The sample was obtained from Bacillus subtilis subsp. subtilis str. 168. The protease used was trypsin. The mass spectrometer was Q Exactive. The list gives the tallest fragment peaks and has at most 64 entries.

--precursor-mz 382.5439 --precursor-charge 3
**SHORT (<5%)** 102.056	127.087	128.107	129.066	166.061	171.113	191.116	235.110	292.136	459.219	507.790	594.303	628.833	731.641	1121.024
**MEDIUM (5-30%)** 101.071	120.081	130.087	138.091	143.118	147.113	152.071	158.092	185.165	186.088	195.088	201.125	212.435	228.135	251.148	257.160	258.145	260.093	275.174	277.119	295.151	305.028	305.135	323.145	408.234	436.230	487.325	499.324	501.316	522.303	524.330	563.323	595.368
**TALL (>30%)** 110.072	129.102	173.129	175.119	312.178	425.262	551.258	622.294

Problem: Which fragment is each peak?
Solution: 175.119 [y1 +R], 312.178 [y2 +H], 425.262 [y3 +I], 524.330 [y4 +V], 595.368 [y5 +A], 195.088 [b2 +HG], 323.145 [b3 +Q], 436.230 [b4 +L], 551.258 [b5 +D], 622.294 [b6 +A], 158.092 [y1-NH3], 408.234 [y3-NH3], 305.135 [b3-H2O], 295.151 [a3], 594.303 [a6], 143.118 [int. AV-CO], 171.113 [int. AV], 186.088 [int. GQ], 101.071 [imm(Q)], 110.072 [imm(H)]

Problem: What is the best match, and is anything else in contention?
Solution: HGQLDAVIHR
Confidence: 0.99

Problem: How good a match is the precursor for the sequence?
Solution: The calculated m/z comes out at 382.5440, for an error of -0.2 ppm.

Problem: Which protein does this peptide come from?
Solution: Acetyl-coenzyme A carboxylase carboxyl transferase subunit beta (accD, C0SP93), residues 256 to 265.